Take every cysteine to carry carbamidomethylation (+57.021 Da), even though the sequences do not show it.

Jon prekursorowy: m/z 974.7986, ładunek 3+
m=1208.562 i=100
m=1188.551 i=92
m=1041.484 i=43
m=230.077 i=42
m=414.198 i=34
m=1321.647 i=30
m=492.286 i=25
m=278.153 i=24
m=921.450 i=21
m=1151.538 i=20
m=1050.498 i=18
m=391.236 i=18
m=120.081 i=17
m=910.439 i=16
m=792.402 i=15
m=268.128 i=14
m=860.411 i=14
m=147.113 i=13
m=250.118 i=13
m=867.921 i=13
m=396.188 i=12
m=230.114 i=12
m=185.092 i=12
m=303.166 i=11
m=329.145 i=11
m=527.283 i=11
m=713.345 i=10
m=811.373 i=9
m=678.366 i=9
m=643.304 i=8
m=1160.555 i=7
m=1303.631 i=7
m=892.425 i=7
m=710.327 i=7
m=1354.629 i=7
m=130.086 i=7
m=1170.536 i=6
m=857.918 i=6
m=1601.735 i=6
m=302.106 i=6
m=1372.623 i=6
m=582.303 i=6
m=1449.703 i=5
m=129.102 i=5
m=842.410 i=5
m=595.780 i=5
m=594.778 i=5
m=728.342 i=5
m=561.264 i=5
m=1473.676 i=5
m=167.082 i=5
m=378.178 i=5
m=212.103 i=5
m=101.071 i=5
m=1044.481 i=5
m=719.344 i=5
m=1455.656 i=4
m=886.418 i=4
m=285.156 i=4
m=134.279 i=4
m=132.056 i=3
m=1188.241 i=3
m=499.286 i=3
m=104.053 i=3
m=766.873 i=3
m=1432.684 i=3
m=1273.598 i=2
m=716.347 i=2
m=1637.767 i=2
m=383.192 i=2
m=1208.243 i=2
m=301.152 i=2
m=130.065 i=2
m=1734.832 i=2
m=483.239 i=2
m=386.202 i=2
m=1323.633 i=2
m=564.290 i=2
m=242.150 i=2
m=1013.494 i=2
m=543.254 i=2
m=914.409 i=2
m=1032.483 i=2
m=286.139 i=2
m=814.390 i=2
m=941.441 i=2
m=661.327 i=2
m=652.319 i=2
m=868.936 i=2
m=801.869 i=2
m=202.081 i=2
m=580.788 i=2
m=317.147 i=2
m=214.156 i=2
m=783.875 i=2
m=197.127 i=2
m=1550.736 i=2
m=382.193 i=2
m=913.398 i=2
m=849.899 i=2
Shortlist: {"DNVPFHTVMFPSTQLGTEENWTLMK": 0.99}
Mods: none; Molecular formula: C131H196N32O40S2; Error: +0.4 ppm; Share of listed intensity explained: 85%; Backbone bonds with an ion: 21 of 24; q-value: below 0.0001
Matched peaks: 101.071 (imm. Q), 104.053 (imm. M), 120.081 (imm. F), 129.102 (y1-H2O+), 130.086 (y1-NH3+), 147.113 (y1+), 167.082 (internal-PS-H2O), 185.092 (internal-PS), 197.127 (internal-VP), 202.081 (a2+), 212.103 (internal-TQ-H2O), 214.156 (internal-QL-CO), 230.077 (b2+), 230.114 (internal-TQ), 242.150 (internal-QL), 268.128 (internal-PST-H2O), 278.153 (y2+), 286.139 (internal-PST), 301.152 (a3+), 317.147 (internal-STQ), 329.145 (b3+), 391.236 (y3+), 414.198 (internal-PSTQ), 492.286 (y4+), 527.283 (internal-PSTQL), 582.303 (internal-PFHTV), 594.778 (b10++), 595.780 (y10-H2O++), 643.304 (b11++), 652.319 (y11-H2O++), 661.327 (y11++), 678.366 (y5+), 710.327 (b6+), 713.345 (internal-PFHTVM), 716.347 (y12-H2O++), 728.342 (b13-H2O++), 766.873 (y13-H2O++), 792.402 (y6+), 811.373 (b7+), 857.918 (b15++), 867.921 (y15++), 886.418 (b16++), 892.425 (b8-H2O+), 910.439 (b8+), 921.450 (y7+), 941.441 (y16++), 1032.483 (y8-H2O+), 1041.484 (b9+), 1050.498 (y8+), 1151.538 (y9+), 1160.555 (a10+), 1170.536 (b10-H2O+), 1188.551 (b10+), 1208.562 (y10+), 1303.631 (y11-H2O+), 1321.647 (y11+), 1354.629 (b12-H2O+), 1372.623 (b12+), 1432.684 (y12-NH3+), 1449.703 (y12+), 1455.656 (b13-H2O+), 1473.676 (b13+), 1550.736 (y13+), 1601.735 (b14+), 1637.767 (y14+), 1734.832 (y15+)

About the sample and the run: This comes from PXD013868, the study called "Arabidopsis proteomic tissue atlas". The sample is from Arabidopsis thaliana. Atlas of the proteome and phosphoproteome of 30 tissues of Arabidopsis thaliana Col-0, with protein complex profiling by size-exclusion chromatography in leaf, flower and root, and a seed protein chase experiment with cycloheximide or MG132 over 8 to 24 h. Each sample was deeply fractionated offline, so runs are fractions of samples. Sample conditions: strain: Columbia-0; genotype: wild type. Enzyme used for proteolysis: trypsin. How were the spectra acquired? On Q Exactive HF, using HCD.